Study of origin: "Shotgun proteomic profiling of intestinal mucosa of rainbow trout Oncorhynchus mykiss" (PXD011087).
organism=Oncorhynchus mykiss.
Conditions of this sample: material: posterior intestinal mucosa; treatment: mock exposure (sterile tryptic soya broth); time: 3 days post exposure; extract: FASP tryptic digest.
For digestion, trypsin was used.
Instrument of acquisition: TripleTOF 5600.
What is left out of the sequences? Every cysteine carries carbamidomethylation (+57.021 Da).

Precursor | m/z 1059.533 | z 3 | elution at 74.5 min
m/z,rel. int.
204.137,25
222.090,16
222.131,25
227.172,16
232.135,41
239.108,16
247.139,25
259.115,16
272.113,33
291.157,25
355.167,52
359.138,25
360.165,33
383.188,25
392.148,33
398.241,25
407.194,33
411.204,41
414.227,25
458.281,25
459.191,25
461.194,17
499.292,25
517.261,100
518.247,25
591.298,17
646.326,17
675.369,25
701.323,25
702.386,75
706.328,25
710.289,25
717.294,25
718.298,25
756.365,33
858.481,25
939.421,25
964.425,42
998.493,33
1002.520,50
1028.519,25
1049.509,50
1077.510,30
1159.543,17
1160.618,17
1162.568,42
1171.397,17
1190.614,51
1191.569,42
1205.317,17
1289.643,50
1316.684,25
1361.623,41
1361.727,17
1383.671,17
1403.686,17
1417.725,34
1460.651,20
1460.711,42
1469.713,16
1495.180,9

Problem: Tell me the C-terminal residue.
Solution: K, lysine.

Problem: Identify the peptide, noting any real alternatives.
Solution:
  KYDAEVEELLVQWIVAQCGSGVGKPESGK: 0.99

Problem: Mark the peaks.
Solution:
- y5, 517.261
- y7, 702.386
- b10, 1190.614
- y11, 1002.520
- a9, 1049.509
- b11, 1289.643
- y15, 1460.711
- y12, 1162.568
- b8, 964.425
- y14, 1361.623
- b12, 1417.725
- b3, 407.194
- b9, 1077.510
- y9, 858.481
- y2, 204.137
- b6, 706.328

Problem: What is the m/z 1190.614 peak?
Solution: m/z 1190.614 is assigned as b10, that is, the first 10 residues (KYDAEVEELL), charge 1+.

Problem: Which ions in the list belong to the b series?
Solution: b3, b6, b8, b9, b10, b11 and b12.

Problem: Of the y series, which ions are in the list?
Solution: y2, y5, y7, y9, y11, y12, y14 and y15.